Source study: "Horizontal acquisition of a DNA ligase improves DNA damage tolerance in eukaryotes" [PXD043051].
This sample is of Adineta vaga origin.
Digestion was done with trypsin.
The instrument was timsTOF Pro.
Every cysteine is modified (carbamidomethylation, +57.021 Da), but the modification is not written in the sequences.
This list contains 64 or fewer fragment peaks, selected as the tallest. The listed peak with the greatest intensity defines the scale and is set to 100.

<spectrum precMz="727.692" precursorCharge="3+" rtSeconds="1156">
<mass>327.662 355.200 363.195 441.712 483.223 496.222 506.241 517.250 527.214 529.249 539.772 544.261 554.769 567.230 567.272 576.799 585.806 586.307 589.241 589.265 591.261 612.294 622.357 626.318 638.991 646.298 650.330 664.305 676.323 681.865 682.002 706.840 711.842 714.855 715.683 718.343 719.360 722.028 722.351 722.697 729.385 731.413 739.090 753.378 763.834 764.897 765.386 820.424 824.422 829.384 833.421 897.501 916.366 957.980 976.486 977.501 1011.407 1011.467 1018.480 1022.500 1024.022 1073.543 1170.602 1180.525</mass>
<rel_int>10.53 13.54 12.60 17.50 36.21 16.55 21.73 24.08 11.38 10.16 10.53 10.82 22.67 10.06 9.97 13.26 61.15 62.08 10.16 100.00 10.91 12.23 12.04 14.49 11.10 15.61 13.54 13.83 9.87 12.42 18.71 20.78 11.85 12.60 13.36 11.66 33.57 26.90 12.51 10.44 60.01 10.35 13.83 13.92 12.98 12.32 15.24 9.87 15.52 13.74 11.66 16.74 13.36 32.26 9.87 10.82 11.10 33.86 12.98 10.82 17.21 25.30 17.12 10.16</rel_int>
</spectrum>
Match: no confident match
Measured neutral mass: 2180.054 Da